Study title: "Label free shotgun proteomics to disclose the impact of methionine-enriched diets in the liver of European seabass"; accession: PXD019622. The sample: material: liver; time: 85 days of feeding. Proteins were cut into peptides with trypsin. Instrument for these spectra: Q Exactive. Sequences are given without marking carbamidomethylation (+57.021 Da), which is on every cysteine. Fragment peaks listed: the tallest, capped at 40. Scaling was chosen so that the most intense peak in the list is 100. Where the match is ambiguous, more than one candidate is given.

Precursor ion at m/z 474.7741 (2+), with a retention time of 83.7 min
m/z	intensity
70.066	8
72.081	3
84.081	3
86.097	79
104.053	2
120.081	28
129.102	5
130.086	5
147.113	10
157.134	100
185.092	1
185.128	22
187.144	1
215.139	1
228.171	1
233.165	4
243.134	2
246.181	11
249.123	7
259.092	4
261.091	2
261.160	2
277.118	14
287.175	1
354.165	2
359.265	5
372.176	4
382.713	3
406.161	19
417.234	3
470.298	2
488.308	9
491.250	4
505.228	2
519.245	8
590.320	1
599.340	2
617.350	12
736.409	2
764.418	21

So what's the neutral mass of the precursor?
That works out to 947.534 Da: (m/z − 1.00728) × 2.

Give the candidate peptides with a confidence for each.
ALFEEIVK 99%

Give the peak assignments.
y1	147.113
y2	246.181
y3	359.265
y4	488.308
y5	617.350
y6	764.418
y6²⁺	382.713
b2	185.128
y1-H2O	129.102
y1-NH3	130.086
y2-H2O	228.171
y4-H2O	470.298
y5-H2O	599.340
a2	157.134
int(EI-CO)	215.139
int(LF-CO)	233.165
int(EI)	243.134
int(FE-CO)	249.123
int(EE)	259.092
int(LF)	261.160
int(FE)	277.118
int(EEI-H2O)	354.165
int(EEI)	372.176
int(FEE)	406.161
int(LFEE)	519.245
immonium V	72.081
immonium K-NH3	84.081
immonium L/I	86.097
immonium F	120.081

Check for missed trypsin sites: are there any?
Missed cleavages: none.

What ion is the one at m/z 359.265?
Identity of m/z 359.265: y3 - the last 3 residues (IVK), charge 1+.